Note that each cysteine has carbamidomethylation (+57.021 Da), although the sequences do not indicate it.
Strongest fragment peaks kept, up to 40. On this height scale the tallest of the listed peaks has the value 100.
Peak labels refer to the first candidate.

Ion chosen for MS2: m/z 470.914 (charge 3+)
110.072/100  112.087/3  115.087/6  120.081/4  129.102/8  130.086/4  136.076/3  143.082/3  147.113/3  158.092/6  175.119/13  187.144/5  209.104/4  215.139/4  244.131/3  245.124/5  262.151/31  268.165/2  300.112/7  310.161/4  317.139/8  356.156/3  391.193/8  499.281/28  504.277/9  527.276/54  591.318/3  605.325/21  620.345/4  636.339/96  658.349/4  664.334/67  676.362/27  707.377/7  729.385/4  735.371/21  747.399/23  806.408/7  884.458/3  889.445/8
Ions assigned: imm H at 110.07 | a5 at 636.34 | b5 at 664.33 | b4 at 527.28 | y2 at 262.15 | a4 at 499.28 | y6 at 676.36 | y7 at 747.40 | y5 at 605.33 | b6 at 735.37 | y1 at 175.12 | y4 at 504.28 | b8-18 at 889.45 | b2 at 317.14 | y3 at 391.19 | a6 at 707.38 | b7 at 806.41 | b2-17 at 300.11 | y1-17 at 158.09 | internal AA-28 at 115.09 | y2-17 at 245.12 | internal TL-28 at 187.14 | internal HA at 209.10 | y7-18 at 729.39 | y6-18 at 658.35 | internal TL at 215.14 | y8 at 884.46 | internal AA at 143.08 | y4-17(2+) at 244.13 | imm R-17 at 112.09
What it could be:
1) CRPLHAATLESR, probability 99%
Elemental formula: C58H99N21O18S | Calculated mass: 1409.7198 Da | Measured neutral mass: 1409.720 Da

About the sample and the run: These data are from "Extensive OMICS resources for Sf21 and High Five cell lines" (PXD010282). Species listed for the study: Spodoptera frugiperda and Trichoplusia ni. Conditions of this sample: strain: Sf21; material: cells; extract: tryptic peptides, high pH reversed-phase prefractionated; method: MaxQuant Andromeda peak list, HCD FTMS. The digesting enzyme was trypsin. Charge deconvolution was applied to those fragments whose charge was readable.